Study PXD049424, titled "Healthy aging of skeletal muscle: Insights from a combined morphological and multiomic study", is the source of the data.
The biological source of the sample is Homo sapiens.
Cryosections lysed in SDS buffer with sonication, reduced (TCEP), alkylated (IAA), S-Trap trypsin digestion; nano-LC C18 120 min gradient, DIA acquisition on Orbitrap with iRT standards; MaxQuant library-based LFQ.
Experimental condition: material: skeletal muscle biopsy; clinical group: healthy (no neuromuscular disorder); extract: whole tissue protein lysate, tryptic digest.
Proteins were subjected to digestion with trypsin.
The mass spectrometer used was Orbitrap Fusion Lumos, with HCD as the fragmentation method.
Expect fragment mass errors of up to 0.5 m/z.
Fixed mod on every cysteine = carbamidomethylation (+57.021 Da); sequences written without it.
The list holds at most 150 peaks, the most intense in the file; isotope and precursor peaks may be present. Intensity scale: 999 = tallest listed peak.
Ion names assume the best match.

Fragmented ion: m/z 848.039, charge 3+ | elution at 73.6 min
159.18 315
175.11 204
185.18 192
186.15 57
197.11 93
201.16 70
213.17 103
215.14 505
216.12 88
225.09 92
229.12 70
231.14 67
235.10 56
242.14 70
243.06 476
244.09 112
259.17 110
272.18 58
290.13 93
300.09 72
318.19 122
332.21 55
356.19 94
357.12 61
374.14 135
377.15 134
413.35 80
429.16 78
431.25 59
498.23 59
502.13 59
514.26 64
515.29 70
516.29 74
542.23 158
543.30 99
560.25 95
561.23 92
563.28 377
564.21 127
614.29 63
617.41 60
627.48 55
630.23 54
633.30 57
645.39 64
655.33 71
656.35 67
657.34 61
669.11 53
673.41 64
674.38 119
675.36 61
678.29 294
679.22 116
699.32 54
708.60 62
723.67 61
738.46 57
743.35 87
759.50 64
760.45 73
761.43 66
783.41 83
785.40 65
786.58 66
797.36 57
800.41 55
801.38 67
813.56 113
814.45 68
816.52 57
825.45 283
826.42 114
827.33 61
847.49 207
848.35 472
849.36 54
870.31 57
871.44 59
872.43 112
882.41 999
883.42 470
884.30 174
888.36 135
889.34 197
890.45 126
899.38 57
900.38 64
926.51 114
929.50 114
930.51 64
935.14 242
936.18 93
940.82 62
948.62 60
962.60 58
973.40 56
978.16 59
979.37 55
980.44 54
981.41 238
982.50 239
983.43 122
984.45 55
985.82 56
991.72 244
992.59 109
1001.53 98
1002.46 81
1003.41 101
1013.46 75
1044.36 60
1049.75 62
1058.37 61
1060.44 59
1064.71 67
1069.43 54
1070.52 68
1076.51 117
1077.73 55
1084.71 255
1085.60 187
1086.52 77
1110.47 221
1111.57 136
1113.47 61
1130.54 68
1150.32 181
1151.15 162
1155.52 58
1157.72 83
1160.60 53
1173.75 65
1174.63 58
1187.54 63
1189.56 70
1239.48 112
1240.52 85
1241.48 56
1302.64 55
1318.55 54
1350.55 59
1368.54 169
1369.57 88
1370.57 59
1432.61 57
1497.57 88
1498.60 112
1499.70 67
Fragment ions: 175.11 = y1, 290.13 = y2, 377.15 = y3, 563.28 = y4, 678.29 = y5, 825.45 = y6, 413.35 = y6++, 882.41 = y7, 981.41 = y8, 1110.47 = y9, 1239.48 = y10, 1368.54 = y11, 1497.57 = y12, 813.56 = y13++, 243.06 = b2, 374.14 = b3, 560.25 = b4, 673.41 = b5, 1432.61 = b11, 926.51 = y15-H2O++, 225.09 = b2-H2O, 356.19 = b3-H2O, 542.23 = b4-H2O, 655.33 = b5-H2O, 899.38 = b7-H2O, 900.38 = b7-NH3, 215.14 = a2, 159.18 = immonium W, 564.21 = y4 M+1, 679.22 = y5 M+1, 826.42 = y6 M+1, 883.42 = y7 M+1, 1111.57 = y9 M+1, 1240.52 = y10 M+1, 1369.57 = y11 M+1
Ranking:
* ELMWLN[Deamidated]EKEEEEVGFDWSDR (80%)
Neutral mass: 2541.095 Da